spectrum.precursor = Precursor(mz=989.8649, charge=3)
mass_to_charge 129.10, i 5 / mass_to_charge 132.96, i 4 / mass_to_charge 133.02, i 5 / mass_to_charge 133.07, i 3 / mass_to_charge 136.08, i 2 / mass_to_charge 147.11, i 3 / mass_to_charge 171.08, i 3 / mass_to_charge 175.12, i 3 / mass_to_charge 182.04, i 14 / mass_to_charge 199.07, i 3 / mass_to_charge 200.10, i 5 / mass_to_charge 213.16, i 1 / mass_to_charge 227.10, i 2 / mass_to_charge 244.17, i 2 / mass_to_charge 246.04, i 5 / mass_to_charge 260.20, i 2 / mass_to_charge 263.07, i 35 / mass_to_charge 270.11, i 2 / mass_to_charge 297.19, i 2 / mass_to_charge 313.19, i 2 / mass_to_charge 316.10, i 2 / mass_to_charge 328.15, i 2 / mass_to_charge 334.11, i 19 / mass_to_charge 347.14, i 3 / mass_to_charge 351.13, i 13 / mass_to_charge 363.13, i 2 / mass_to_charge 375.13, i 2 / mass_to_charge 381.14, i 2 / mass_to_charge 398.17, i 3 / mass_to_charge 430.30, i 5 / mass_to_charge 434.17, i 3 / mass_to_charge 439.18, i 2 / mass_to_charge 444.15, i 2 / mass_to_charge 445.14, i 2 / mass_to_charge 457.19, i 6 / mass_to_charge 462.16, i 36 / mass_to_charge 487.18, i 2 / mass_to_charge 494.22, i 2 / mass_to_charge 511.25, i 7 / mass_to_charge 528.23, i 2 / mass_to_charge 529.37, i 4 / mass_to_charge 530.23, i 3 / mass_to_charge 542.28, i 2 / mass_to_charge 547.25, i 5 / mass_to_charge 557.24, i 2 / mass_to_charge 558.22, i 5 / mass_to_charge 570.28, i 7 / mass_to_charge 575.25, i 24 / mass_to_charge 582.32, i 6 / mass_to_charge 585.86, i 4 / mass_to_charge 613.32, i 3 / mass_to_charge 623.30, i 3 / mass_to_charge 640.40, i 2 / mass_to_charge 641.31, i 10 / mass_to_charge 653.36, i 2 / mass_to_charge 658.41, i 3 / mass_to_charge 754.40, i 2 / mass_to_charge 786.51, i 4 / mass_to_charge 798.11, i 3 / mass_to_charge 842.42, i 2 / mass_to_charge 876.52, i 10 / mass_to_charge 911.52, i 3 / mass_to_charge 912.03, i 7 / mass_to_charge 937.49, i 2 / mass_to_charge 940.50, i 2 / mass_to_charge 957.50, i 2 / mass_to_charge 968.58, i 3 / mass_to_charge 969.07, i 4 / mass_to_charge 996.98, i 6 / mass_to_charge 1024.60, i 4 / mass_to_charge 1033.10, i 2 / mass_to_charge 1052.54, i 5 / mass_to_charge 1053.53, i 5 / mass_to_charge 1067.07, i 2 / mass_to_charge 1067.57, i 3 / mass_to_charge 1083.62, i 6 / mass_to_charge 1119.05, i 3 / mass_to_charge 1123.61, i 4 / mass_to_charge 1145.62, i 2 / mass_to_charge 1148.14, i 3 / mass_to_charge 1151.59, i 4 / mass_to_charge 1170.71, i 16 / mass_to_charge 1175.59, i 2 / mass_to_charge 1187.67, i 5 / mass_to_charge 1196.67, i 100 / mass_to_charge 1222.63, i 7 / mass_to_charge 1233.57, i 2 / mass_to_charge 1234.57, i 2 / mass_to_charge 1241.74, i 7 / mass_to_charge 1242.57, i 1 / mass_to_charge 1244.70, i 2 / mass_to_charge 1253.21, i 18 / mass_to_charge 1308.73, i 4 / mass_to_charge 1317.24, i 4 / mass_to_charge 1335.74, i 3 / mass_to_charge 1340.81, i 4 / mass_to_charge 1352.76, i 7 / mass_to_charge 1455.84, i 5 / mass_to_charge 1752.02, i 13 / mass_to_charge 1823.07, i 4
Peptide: DM(ox)AQLPETEIAPAKDVAPSTVKEVGLLK selected as M+1
Certainty: very high
Chemical formula: C130H220N32O44S; Share of listed intensity explained: 74%; Bond coverage: 20 of 27; Species: Homo sapiens; Observed mass: 2966.573 Da (M+1 peak)
Matched peaks:
1196.67: y23^2
462.16: b4
263.07: b2
575.25: b5
334.11: b3
1253.21: y24^2
1170.71: y11
1752.02: y17
641.31: internal PETEIA
876.52: y17^2
511.25: b5-CH4SO
570.28: internal PETEI
1241.74: y12
912.03: y18^2
1352.76: y26^2
582.32: internal PAKDVA
1083.62: y21^2
457.19: internal PETE
1187.67: y23-H2O^2
129.10: y1-H2O
547.25: a5
200.10: internal AQ
1455.84: y14
558.22: b5-NH3
430.30: y4
1340.81: y13
585.86: y11^2
1823.07: y18
1317.24: y25^2
529.37: y5
786.51: y7
1308.73: y25-NH3^2
398.17: b4-CH4SO
147.11: y1
199.07: b2-CH4SO
1148.14: y22^2
434.17: a4
968.58: y19^2
658.41: y6
347.14: internal M(ox)AQ
297.19: internal PAK
557.24: b5-H2O
328.15: internal PET
270.11: b3-CH4SO
1244.70: y24-NH3^2
313.19: internal AQL
444.15: b4-H2O
640.40: y6-H2O
1033.10: y20^2
316.10: b3-H2O
445.14: b4-NH3
227.10: internal PE
260.20: y2

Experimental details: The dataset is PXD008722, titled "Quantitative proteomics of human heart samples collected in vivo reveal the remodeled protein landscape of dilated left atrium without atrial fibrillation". Sample source (organism): Homo sapiens. Sample conditions: material: right atrium biopsy; clinical group: mitral valve regurgitation; fraction: 4. Protease used: trypsin. Data were collected with HCD fragmentation on Q Exactive.